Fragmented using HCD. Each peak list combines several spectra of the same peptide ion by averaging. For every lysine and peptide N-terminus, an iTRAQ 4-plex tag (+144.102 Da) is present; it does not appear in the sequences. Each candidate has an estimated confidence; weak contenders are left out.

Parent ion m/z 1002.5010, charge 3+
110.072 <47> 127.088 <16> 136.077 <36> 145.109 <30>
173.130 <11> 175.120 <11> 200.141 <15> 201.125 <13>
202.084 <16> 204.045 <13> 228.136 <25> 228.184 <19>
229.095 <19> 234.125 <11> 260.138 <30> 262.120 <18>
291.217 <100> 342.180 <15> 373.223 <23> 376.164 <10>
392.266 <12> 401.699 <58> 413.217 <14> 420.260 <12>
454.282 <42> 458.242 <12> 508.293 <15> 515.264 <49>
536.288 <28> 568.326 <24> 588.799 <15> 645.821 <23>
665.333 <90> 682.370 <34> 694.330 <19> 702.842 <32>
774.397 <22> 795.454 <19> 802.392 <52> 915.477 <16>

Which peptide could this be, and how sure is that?
DLYEHINFNNIESISNYLNNYK
Confidence: 99%

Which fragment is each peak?
y1 291.217, y2 454.282, y3 568.326, y4 682.370, y5 795.454, b1 260.138, b2 373.223, b3 536.288, b4 665.333, b5 802.392, b5++ 401.699, b6 915.477, b6++ 458.242, b7++ 515.264, b8++ 588.799, b9++ 645.821, b10++ 702.842, b10-NH3++ 694.330, a3 508.293, a5 774.397, SI-CO internal 173.130, IN-CO internal 200.141, SI internal 201.125, SN internal 202.084, IN internal 228.136, NN internal 229.095, NF-CO internal 234.125, NF internal 262.120, NNI internal 342.180, NFN internal 376.164, immonium H 110.072, immonium Y 136.077, whole tag 145.109

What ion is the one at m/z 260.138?
You are looking at b1 at m/z 260.138, which corresponds to the first residue (D), charge 1+.

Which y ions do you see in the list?
y1, y2, y3, y4 and y5.